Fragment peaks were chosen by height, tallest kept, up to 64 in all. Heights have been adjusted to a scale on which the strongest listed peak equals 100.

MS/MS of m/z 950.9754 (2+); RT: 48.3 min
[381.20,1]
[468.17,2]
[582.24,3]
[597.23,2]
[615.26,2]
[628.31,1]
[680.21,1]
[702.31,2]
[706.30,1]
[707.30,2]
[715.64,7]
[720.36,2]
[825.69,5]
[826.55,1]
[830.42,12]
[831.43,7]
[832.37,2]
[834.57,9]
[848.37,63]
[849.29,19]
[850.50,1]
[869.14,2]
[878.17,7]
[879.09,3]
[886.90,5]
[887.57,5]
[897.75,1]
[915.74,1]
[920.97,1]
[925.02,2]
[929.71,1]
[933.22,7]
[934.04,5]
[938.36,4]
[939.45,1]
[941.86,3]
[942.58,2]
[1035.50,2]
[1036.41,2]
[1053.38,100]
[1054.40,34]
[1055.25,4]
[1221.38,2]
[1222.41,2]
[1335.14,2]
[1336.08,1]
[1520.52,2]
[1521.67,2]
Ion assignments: 1053.38 b8 | 848.37 y8 | 1054.40 b8 13C | 849.29 y8 13C | 830.42 y8-H2O | 834.57 b14 2+ | 938.36 b7 | 941.86 precursor-H2O 2+ | 1035.50 b8-H2O | 1221.38 b10 | 939.45 b7 13C
Best candidate: LWGDRYFDPANGKFSK
Chance of being right: 0.99
Modifications: none; Calculated monoisotopic mass: 1899.9268 Da; Precursor mass error: +5.0 ppm; Bonds covered: 4 of 15; From protein: Elongation factor 2 (EEF2, P13639); Position in protein: 260-275; Species: Homo sapiens; Neutral mass: 1899.936 Da

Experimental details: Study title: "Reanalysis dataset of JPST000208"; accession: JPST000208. Taxon: Homo sapiens. Conditions of this sample: material: cultured cells; health: colorectal cancer; mixed cell lines: SW480 (non-metastatic) and SW620 (metastatic). The sample was digested using trypsin. Measured on LTQ Orbitrap Velos. Fragment m/z values are accurate only to about 0.5.